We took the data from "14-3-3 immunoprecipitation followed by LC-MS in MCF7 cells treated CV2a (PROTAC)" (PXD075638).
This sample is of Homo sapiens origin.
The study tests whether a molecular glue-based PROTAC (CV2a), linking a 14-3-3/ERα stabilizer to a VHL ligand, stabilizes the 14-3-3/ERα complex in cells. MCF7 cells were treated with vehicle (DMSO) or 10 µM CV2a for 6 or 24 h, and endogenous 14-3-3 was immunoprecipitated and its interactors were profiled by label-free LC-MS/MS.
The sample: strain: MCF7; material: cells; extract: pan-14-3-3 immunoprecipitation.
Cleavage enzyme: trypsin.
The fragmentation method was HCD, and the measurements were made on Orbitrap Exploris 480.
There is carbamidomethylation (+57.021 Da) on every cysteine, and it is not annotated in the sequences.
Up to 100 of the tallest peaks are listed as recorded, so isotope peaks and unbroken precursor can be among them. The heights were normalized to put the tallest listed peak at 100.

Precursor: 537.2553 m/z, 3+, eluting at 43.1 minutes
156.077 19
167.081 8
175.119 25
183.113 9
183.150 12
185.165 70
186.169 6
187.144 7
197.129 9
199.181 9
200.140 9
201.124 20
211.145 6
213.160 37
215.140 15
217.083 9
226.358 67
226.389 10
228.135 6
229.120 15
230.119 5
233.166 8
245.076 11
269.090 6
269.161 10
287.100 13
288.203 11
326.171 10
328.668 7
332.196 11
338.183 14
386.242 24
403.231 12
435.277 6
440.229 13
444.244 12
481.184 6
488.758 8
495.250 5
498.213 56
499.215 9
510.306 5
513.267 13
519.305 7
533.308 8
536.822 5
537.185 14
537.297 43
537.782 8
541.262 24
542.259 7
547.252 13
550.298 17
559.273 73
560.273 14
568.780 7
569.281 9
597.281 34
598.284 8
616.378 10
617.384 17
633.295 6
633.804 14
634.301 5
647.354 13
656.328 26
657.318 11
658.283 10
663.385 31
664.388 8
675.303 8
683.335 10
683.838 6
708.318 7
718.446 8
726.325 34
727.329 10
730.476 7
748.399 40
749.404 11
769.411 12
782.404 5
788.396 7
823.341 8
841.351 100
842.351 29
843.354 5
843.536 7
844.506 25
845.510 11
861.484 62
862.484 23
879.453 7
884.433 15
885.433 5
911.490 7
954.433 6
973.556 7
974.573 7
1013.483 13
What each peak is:
175.119,y1
338.183,y2
498.213,y3
597.281,y4
726.325,y5
841.351,y6
954.433,y7
633.295,y10++
444.244,b4
559.273,b5
656.328,b6
328.668,b6++
769.411,b7
884.433,b8
1013.483,b9
481.184,y3-NH3
708.318,y5-H2O
823.341,y6-H2O
541.262,b5-H2O
326.171,int DPL
499.215,y3 isotope
560.273,b5 isotope
598.284,y4 isotope
727.329,y5 isotope
842.351,y6 isotope
843.354,y6 2nd isotope
885.433,b8 isotope
Possible identities: {"KTDVDPLDEVCYR": "confident, 99%"}
Mods: only the fixed ones
Molecular formula: C68H108N18O25S
Precursor error: -0.8 ppm
Explained intensity: 36%
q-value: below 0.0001
Protein match: DENN domain-containing protein 4C (DENND4C, Q5VZ89)
Residues: 812-824
Order not shown by the fragments: K1-D3